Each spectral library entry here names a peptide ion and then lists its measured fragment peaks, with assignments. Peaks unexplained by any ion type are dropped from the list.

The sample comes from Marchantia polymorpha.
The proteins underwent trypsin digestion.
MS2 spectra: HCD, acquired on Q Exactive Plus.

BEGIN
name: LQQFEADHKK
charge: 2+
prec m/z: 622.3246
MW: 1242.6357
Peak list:
	(101.071,20) Imm-Q
	(110.071,9) Imm-H
	(129.102,17) y1-H2O
	(130.086,12) y1-NH3
	(147.113,25) y1
	(214.155,7) a2
	(225.123,25) b2-NH3
	(242.149,100) b2
	(257.123,6) QQ internal
	(266.161,15) HK internal
	(275.208,15) y2
	(277.116,4) FE internal
	(353.180,5) b3-NH3
	(370.207,23) b3
	(412.265,44) y3
	(453.174,5) EADH internal
	(492.746,21) y8-H2O++
	(493.244,24) y8-NH3++
	(501.754,7) y8++
	(527.290,9) y4
	(556.778,23) y9-H2O++
	(557.271,37) y9-NH3++
	(565.779,11) y9++
	(598.332,18) y5
	(613.320,24) prec-H2O++
	(709.359,11) y6-H2O
	(727.373,22) y6
	(874.436,60) y7
	(984.489,23) y8-H2O
	(985.472,43) y8-NH3
	(1002.497,61) y8
	(1113.514,6) y9-NH3
END
Probability: 99%

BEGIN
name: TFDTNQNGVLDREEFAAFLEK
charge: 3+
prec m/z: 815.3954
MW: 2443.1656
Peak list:
	(101.071,5) Imm-Q
	(102.055,3) Imm-E
	(120.081,22) Imm-F
	(129.102,6) y1-H2O
	(130.086,4) y1-NH3
	(147.112,10) y1
	(217.080,4) DT internal
	(221.128,100) a2
	(243.134,2) LE internal
	(249.123,22) b2
	(258.144,8) y2-H2O
	(263.102,5) FD internal
	(276.155,9) y2
	(364.149,12) b3
	(389.239,9) y3
	(465.195,3) b4
	(536.306,6) y4
	(607.344,4) y5
	(620.321,4) y10++
	(677.838,4) y11++
	(734.377,9) y12++
	(812.422,10) y14++
	(825.455,3) y7
	(869.443,18) y15++
	(924.469,2) y16-H2O++
	(924.961,6) y16-NH3++
	(933.470,11) y16++
	(981.978,2) y17-NH3++
	(990.493,14) y17++
	(1032.505,4) y18-NH3++
	(1041.018,21) y18++
	(1089.522,6) y19-H2O++
	(1090.020,14) y19-NH3++
	(1098.531,46) y19++
	(1172.061,3) y20++
	(1239.624,3) y10
END
Probability: 99%

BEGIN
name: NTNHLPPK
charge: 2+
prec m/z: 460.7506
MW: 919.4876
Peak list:
	(101.107,5) Imm-K
	(110.072,5) Imm-H
	(129.102,96) y1-H2O
	(130.086,25) y1-NH3
	(147.113,100) y1
	(188.103,5) a2
	(216.097,5) b2
	(226.154,4) y2-H2O
	(244.165,17) y2
	(323.208,3) y3-H2O
	(341.218,39) y3
	(403.730,4) y7++
	(451.748,3) prec-H2O++
	(452.240,7) prec-NH3++
	(454.304,3) y4
	(467.198,9) b4
	(552.289,6) a5
	(563.257,4) b5-NH3
	(580.284,13) b5
	(677.336,3) b6
	(705.402,4) y6
END
Probability: 99%

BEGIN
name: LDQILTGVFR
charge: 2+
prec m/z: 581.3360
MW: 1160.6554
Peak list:
	(101.071,34) Imm-Q
	(120.081,10) Imm-F
	(175.119,17) y1
	(197.128,6) LT-H2O internal
	(199.180,3) IL-CO internal
	(201.123,11) a2
	(214.154,8) QI-CO internal
	(215.138,3) LT internal
	(227.175,3) IL internal
	(229.118,18) b2
	(242.150,4) QI internal
	(244.092,13) DQ internal
	(305.160,6) y2-NH3
	(322.186,6) y2
	(329.181,4) a3
	(339.165,3) b3-H2O
	(340.148,3) b3-NH3
	(357.176,52) b3
	(421.252,3) y3
	(442.266,6) a4
	(458.273,19) y8-H2O++
	(470.260,10) b4
	(478.276,29) y4
	(579.324,56) y5
	(674.394,3) y6-H2O
	(692.408,100) y6
	(805.492,44) y7
	(916.526,6) y8-NH3
	(1031.547,3) y9-NH3
	(1048.573,17) y9
END
Probability: 99%

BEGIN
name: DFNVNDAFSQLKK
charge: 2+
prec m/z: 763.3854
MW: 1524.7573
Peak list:
	(101.071,4) Imm-Q
	(120.081,20) Imm-F
	(129.102,24) y1-H2O
	(130.086,9) y1-NH3
	(147.112,21) y1
	(186.123,24) NV-CO internal
	(198.086,7) SQ-H2O internal
	(214.118,14) NV internal
	(216.096,8) SQ internal
	(235.107,74) a2
	(242.186,5) LK internal
	(262.119,10) FN internal
	(263.102,48) b2
	(275.207,15) y2
	(349.148,6) a3
	(359.135,7) b3-H2O
	(361.188,4) FNV internal
	(377.145,69) b3
	(388.293,8) y3
	(448.220,7) a4
	(476.210,14) b4
	(516.351,4) y4
	(525.783,8) y9++
	(575.319,8) y10++
	(603.381,19) y5
	(623.820,7) y11-NH3++
	(632.336,21) y11++
	(705.870,10) y12++
	(750.448,19) y6
	(754.872,13) prec-NH3++
	(936.515,26) y8
	(1032.540,7) y9-H2O
	(1033.535,13) y9-NH3
	(1050.555,100) y9
	(1132.591,4) y10-NH3
	(1149.623,28) y10
	(1246.641,7) y11-NH3
	(1263.670,18) y11
END
Probability: 99%

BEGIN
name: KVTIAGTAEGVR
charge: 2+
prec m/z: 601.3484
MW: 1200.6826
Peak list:
	(102.055,8) Imm-E
	(175.118,29) y1
	(187.143,16) TI-CO internal
	(210.159,9) b2-H2O
	(211.144,10) b2-NH3
	(215.138,8) TI internal
	(228.170,14) b2
	(592.341,11) prec-H2O++
	(592.831,9) prec-NH3++
	(689.356,40) y7
	(760.389,65) y8
	(873.475,22) y9
	(974.519,100) y10
	(1073.582,24) y11
END
Probability: 99%